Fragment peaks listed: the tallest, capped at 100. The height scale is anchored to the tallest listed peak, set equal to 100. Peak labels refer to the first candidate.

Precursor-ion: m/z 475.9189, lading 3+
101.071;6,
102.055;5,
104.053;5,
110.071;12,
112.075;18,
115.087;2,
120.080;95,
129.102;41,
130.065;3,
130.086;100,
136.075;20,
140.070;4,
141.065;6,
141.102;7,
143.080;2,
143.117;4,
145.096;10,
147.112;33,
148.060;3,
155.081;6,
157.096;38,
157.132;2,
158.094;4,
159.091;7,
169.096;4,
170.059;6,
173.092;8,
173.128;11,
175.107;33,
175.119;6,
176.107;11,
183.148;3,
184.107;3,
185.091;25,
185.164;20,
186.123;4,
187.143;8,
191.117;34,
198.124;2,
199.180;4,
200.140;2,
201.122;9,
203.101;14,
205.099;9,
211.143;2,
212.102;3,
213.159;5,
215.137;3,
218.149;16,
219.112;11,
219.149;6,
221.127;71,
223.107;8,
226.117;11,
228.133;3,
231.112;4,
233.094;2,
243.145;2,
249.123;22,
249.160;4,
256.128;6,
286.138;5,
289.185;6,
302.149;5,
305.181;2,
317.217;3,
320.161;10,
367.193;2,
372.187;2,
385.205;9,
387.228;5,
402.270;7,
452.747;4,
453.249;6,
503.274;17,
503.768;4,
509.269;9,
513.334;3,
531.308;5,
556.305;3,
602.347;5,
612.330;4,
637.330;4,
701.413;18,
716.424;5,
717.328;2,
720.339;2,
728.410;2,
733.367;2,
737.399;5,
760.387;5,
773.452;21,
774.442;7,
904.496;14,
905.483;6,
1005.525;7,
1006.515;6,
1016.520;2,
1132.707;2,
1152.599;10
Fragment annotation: 130.086 is y1-NH3, 120.080 is imm F, 221.127 is internal FT-CO, 129.102 is y1-H2O, 191.117 is internal AF-CO, 175.107 is a2, 147.112 is y1, 185.091 is b2-H2O, 249.123 is internal FT, 773.452 is y7, 503.274 is y9++, 218.149 is y2, 904.496 is y8, 203.101 is b2, 219.112 is internal AF, 320.161 is internal TAF, 145.096 is y3++, 1152.599 is y10, 201.122 is y2-NH3, 385.205 is internal ELAA, 205.099 is internal TM-CO, 173.092 is internal TA, 1005.525 is y9, 402.270 is y4, 289.185 is y3, 155.081 is internal TA-H2O, 256.128 is b3-H2O, 102.055 is imm E, 302.149 is internal TAF-H2O, 104.053 is imm M, 387.228 is y7++, 716.424 is y6, 531.308 is y5, 452.747 is y8++, 231.112 is internal FT-H2O, 612.330 is y11++, 115.087 is internal AA-CO, 143.080 is internal AA, 233.094 is internal TM, 243.145 is internal GK[+57.0215], 200.140 is y2-H2O, 372.187 is internal GK[+57.0215]E
Call: TTAFTMGK[+57.0215]ELAAK
Conf.: 0.90
Formula: C62H104N16O20S
Calculated monoisotopic mass: 1424.7334 Da
Precursor error: +1.1 ppm
Explained intensity: 66%
Cleavages seen: 11 of 12
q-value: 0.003
Observed mass: 1424.735 Da

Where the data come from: Protease used: trypsin. What were the spectra measured on? Q Exactive. Processing: isotope clusters collapsed and converted to charge 1; other peaks left as measured.